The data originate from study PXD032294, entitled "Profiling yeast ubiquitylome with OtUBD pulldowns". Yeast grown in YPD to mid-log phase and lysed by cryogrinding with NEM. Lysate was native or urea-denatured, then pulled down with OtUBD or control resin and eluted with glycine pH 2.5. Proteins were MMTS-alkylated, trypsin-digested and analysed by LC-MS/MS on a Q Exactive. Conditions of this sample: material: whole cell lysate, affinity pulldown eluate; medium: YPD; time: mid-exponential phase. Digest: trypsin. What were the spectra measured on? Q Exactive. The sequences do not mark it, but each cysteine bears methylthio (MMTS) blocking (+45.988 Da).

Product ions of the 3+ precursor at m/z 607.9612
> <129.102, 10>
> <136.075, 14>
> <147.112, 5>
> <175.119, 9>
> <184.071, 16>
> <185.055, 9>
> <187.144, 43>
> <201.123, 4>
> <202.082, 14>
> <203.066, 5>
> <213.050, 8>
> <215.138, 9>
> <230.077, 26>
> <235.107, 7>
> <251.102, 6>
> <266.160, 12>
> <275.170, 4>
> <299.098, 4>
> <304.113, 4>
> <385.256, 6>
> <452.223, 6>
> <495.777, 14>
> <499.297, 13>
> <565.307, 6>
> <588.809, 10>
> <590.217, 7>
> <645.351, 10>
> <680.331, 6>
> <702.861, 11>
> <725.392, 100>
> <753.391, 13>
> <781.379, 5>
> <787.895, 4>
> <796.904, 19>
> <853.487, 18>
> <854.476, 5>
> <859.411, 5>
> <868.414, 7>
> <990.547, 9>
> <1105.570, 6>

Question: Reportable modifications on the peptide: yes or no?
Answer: None.

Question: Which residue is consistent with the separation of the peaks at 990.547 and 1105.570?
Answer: The residue mass of aspartate (D) is 115.027, which matches the gap of 115.023.

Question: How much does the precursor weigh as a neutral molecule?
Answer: First m/z − 1.00728, then × 3: 1820.862 Da.

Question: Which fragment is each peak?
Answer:
* 175.119 = y1 +R
* 385.256 = y3 +PI
* 499.297 = y4 +N
* 725.392 = y6 +PE
* 853.487 = y7 +K
* 990.547 = y8 +H
* 495.777 = y8(2+)
* 1105.570 = y9 +D
* 588.809 = y10(2+) +A
* 645.351 = y11(2+) +L
* 702.861 = y12(2+) +D
* 753.391 = y13(2+) +T
* 796.904 = y14(2+) +S
* 230.077 = b2 +ND
* 787.895 = y14-H2O(2+)
* 213.050 = b2-NH3
* 299.098 = b3-H2O
* 202.082 = a2
* 185.055 = int DS-H2O
* 203.066 = int DS
* 266.160 = int HK
* 304.113 = int DST
* 452.223 = int ADHK

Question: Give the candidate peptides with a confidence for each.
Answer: NDSTDLADHKPENPIR
Confidence: 99%